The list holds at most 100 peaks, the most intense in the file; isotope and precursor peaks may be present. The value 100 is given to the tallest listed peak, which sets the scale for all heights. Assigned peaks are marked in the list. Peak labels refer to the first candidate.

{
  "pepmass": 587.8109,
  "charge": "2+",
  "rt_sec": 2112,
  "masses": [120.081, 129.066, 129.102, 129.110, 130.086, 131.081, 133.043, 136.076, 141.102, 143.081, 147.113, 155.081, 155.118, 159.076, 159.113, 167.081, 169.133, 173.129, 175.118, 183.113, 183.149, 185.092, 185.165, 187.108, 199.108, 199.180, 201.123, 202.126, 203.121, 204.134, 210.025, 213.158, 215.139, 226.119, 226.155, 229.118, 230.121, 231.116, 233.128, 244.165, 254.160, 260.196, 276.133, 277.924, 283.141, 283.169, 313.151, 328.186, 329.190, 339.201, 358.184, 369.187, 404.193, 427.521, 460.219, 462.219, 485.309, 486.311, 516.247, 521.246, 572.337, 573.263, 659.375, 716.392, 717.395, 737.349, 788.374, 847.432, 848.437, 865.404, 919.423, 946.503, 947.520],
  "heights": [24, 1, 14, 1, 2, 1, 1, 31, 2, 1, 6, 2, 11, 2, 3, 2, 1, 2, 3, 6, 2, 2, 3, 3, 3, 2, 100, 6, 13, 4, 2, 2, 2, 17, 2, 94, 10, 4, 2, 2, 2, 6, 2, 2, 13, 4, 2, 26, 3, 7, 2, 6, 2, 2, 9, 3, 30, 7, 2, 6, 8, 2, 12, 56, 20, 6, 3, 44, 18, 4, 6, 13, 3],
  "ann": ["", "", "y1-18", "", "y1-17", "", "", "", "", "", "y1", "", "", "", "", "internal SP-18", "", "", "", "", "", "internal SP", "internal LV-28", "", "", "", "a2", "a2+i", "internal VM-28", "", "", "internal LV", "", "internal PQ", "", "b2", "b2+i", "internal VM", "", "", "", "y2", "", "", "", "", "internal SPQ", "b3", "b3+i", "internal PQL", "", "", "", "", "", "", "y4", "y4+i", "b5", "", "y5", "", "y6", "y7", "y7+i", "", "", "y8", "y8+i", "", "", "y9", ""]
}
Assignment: DLVMGSSPQLK, 99%
Chemical formula: C50H87N13O17S
Error: +0.8 ppm
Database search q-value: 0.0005
Organism: Homo sapiens
Stretches of unproven order: D1-L2, P8-Q9

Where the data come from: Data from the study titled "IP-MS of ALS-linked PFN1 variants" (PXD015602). Source organism: Homo sapiens. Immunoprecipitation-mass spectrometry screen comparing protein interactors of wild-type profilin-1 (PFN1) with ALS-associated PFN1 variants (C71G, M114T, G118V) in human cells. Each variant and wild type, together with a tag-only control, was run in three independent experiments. The peptides result from digestion with trypsin. Data were collected with HCD fragmentation on Q Exactive.